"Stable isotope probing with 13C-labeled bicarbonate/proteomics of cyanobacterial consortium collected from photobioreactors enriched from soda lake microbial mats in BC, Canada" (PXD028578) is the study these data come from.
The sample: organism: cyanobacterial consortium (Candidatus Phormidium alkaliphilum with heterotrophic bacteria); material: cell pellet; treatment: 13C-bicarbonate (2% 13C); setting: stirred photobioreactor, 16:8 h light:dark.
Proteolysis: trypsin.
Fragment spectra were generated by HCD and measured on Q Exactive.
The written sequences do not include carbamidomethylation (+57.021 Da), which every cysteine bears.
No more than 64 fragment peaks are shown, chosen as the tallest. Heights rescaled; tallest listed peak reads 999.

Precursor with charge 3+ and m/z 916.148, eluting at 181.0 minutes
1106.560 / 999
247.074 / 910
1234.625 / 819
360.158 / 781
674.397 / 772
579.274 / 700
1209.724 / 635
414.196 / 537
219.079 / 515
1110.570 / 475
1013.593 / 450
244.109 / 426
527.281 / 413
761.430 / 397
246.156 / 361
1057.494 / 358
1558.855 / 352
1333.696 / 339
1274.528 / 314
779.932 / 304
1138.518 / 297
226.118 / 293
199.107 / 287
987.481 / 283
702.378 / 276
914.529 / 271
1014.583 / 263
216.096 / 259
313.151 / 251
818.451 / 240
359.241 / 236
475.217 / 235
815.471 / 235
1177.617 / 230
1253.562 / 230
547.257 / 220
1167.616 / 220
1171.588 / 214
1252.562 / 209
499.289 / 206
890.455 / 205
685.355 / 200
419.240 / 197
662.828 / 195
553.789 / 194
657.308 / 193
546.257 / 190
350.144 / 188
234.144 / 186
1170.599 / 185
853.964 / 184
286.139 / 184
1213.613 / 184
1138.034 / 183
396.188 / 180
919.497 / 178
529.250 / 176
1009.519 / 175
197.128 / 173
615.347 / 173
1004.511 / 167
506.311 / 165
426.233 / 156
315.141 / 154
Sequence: TPSQIWQEAFPN[+0.9840]HPVVVLSGPNLSK
Match confidence: 95%
Mods: deamidation on N12
Formula: C126H192N32O37
Theoretical neutral mass: 2745.4126 Da
Explained intensity: 32%
Cleavages seen: 11 of 24
Observed mass: 2745.422 Da
Stretches of unproven order: T1-P2, W6-F10, P11-H13, P14-V15, V17-L18, G20-L23, S24-K25
Fragment ions:
199.107	b2
234.144	y2
286.139	b3
313.151	int PSQ
350.144	int PN[+0.9840]H
360.158	int FPN[+0.9840]
396.188	b4-H2O
414.196	b4
426.233	int PSQI
499.289	a5
527.281	b5
615.347	y6
685.355	y7-NH3
702.378	y7
779.932	y15++
914.529	y9
1013.593	y10
1110.570	y20++
1209.724	y12
1558.855	y15